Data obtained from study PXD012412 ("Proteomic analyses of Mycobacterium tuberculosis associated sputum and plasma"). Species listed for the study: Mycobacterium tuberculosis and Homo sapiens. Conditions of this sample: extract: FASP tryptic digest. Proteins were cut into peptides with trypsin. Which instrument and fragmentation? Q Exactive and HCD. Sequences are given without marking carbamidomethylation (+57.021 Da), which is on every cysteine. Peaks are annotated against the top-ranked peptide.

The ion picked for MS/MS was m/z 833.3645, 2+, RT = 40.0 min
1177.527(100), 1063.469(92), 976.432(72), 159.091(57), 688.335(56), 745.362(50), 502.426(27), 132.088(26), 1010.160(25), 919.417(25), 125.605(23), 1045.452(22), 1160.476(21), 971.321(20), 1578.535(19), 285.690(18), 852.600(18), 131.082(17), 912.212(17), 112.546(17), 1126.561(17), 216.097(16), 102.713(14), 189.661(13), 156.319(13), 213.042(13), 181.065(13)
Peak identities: 688.34 [y7] | 745.36 [y8] | 919.42 [y10] | 976.43 [y11] | 1063.47 [y12] | 1177.53 [y13] | 216.10 [b3] | 1045.45 [y12-H2O] | 1160.48 [y13-NH3] | 131.08 [a2] | 159.09 [imm W]
Match: SAGSWNSGSSGPGSTGNR (confidence 90%)
Molecular formula: C65H100N24O28
Theoretical neutral mass: 1664.7139 Da
Precursor mass error: +0.3 ppm
Explained intensity: 64%
Bond coverage: 7 of 17
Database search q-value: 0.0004
Organism: Homo sapiens
Cleavage: one end was not made by the enzyme